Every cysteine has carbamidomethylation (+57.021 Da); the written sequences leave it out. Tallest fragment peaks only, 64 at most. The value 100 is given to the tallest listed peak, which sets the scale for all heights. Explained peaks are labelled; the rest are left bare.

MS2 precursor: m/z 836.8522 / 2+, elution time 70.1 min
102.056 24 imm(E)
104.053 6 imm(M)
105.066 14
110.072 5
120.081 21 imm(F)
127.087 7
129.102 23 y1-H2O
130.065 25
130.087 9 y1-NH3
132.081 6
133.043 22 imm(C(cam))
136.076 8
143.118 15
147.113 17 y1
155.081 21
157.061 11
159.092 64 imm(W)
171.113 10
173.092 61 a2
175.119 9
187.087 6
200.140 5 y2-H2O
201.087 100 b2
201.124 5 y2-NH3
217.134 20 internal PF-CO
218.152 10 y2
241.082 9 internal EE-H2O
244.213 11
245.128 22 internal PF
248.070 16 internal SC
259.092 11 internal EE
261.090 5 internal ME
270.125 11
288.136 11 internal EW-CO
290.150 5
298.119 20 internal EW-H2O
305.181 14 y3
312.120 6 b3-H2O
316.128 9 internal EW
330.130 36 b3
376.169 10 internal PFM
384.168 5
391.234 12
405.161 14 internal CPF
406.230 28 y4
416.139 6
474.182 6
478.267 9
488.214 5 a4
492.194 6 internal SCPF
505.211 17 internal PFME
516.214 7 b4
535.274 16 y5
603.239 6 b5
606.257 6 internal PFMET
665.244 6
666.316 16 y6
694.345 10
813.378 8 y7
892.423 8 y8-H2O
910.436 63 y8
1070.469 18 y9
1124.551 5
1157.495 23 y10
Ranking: {"AEEWSCPFMETSAK": 0.99}
Theoretical neutral mass: 1671.6909 Da
Mass error: -0.6 ppm
Share of listed intensity explained: 78%
Bond coverage: 12 of 13
Source protein: Ras-related protein Rap-2b (RAP2B, P61225)
Location: 135-148
Order not fixed by the main ion series: A1-E2

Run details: The biological material was derived from Homo sapiens. The study characterises protein phosphorylation changes in human primary macrophages infected with influenza A virus (H3N2 Udorn) for 6 hours, compared with uninfected cells. Digested lysates were fractionated by strong cation exchange, and the fractions were phosphopeptide-enriched and analysed by LC-MS/MS. The sample: material: primary macrophages; treatment: uninfected; time: 6 h; extract: phosphopeptide enrichment (iron affinity); method: Q Exactive positive DDA top10 HCD, 110 min gradient. Frag. method: HCD.